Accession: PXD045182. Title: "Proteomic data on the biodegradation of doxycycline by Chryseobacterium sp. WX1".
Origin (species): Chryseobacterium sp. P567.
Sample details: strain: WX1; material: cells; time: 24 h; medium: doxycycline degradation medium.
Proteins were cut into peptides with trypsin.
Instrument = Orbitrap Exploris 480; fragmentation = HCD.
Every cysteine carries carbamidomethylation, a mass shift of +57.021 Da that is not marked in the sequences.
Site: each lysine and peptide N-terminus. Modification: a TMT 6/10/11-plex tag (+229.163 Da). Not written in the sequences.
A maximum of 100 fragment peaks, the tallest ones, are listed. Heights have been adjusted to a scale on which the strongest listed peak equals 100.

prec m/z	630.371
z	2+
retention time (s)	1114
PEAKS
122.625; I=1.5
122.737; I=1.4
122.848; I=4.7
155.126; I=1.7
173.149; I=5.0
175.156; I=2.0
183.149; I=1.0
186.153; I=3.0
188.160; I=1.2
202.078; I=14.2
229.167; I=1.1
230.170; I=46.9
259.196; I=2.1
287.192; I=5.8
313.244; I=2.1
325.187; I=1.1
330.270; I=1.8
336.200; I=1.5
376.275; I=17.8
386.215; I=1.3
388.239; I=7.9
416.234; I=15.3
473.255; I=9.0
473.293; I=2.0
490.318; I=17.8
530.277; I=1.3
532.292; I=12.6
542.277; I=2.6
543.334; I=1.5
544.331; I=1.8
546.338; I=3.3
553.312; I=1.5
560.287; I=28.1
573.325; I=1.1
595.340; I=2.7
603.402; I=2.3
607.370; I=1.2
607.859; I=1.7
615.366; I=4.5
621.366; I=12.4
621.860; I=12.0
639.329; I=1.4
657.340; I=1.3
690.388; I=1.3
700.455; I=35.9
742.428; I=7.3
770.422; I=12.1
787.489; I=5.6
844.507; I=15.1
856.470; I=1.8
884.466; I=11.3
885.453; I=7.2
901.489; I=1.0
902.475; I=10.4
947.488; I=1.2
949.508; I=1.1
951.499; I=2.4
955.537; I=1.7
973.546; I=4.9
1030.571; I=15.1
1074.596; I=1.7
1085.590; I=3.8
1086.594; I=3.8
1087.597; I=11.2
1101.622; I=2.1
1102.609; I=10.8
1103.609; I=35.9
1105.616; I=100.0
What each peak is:
m/z 376.275: y1+
m/z 490.318: y2+
m/z 603.402: y3+
m/z 700.455: y4+
m/z 787.489: y5+
m/z 844.507: y6+
m/z 973.546: y7+
m/z 287.192: b1+
m/z 416.234: b2+
m/z 473.255: b3+
m/z 560.287: b4+
m/z 657.340: b5+
m/z 770.422: b6+
m/z 884.466: b7+
m/z 473.293: y2-NH3+
m/z 955.537: y7-H2O+
m/z 542.277: b4-H2O+
m/z 639.329: b5-H2O+
m/z 259.196: a1+
m/z 388.239: a2+
m/z 532.292: a4+
m/z 742.428: a6+
m/z 856.470: a7+
m/z 621.366: parent-H2O++
m/z 621.860: parent-NH3++
m/z 325.187: int(PIN)
m/z 230.170: whole tag
Peptide call: GEGSPINK
Posterior probability: 99%
Next best: none close
PTMs: only the fixed ones | Molecular formula: C49[13C]8H96N12[15N]2O17 | Share of listed intensity explained: 52% | Cleavages seen: 7 of 7 | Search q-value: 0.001 | Protein: SusC/RagA family TonB-linked outer membrane protein (EU348_04210, A0A411DJ50) | Specificity: one end was not made by the enzyme | Residues whose order the peaks leave open: none